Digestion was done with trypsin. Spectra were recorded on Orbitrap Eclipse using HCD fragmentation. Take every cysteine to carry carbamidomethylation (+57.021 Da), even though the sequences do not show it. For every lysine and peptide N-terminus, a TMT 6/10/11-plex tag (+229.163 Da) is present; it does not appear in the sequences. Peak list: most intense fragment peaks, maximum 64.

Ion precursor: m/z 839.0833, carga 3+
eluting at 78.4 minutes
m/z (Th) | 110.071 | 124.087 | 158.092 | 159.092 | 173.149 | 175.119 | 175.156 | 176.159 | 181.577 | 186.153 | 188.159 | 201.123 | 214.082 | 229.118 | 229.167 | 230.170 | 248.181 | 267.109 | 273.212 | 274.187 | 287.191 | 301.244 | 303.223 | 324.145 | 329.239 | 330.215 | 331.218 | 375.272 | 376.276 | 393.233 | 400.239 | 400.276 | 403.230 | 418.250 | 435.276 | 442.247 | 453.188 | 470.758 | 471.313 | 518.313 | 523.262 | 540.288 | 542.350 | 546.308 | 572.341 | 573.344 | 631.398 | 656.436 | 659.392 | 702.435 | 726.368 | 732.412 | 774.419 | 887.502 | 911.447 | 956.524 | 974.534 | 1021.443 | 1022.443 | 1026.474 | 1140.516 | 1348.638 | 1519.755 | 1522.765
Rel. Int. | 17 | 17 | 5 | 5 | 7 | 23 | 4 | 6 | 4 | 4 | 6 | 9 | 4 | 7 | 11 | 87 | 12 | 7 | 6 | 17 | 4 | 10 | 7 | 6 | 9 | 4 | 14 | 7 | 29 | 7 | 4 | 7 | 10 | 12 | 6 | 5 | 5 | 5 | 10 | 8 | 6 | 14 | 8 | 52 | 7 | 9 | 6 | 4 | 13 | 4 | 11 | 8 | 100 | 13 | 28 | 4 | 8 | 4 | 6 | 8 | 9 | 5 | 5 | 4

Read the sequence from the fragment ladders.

The precursor m/z of 839.0833 at charge 3+ translates to a neutral mass of 2514.228 Da.

Beginning at water plus a proton (19.018), read the y ions from the C-terminus:
y1 175.119: +156.101 = R
y2 274.187: +99.068 = V
y3 403.230: +129.043 = E
y4 540.288: +137.058 = H
y5 726.368: +186.080 = W
y7 911.447: +185.079 = a mass that would fit A + N, or G + Q
y8 1026.474: +115.027 = D
y9 1140.516: +114.042 = N
The whole peptide (MH+) lies 1374.72 above the last y ion, matching residues not identified by this step

b series, N-terminal end first, starting from the mass of a proton (1.007):
b1 331.218: +330.211 = T with the terminal +229.16
b2 418.250: +87.032 = S
b3 546.308: +128.058 = Q
b4 659.392: +113.084 = L/I
b5 774.419: +115.027 = D
b6 887.502: +113.083 = L/I
b7 974.534: +87.032 = S

Between the cleavages of b 974.534 and y 1140.516, by the precursor mass: 401.19 = residues not identified by this step

That gives TSQLDLS[gap 401.19]ND[gap 185.079]WHEVR; these steps do not settle the rest. L = Leu or Ile.

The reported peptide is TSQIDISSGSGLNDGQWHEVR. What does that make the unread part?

SGSGL weighs 401.191, for the gap of 401.19.
GQ weighs 185.080, for the gap of 185.079.
The peptide's calculated mass is 2514.230 Da.

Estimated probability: 99%
Fragment annotation: 110.071 [imm(H)] | 158.092 [y1-NH3] | 159.092 [imm(W)] | 175.119 [y1] | 201.123 [internal-IS] | 229.118 [internal-ID] | 230.170 [tag ion] | 267.109 [internal-HE] | 274.187 [y2] | 303.223 [a1] | 324.145 [internal-WH] | 331.218 [b1] | 400.239 [b2-H2O] | 403.230 [y3] | 418.250 [b2] | 453.188 [internal-WHE] | 518.313 [a3] | 523.262 [y4-NH3] | 540.288 [y4] | 546.308 [b3] | 631.398 [a4] | 659.392 [b4] | 726.368 [y5] | 774.419 [b5] | 887.502 [b6] | 911.447 [y7] | 956.524 [b7-H2O] | 974.534 [b7] | 1026.474 [y8] | 1140.516 [y9]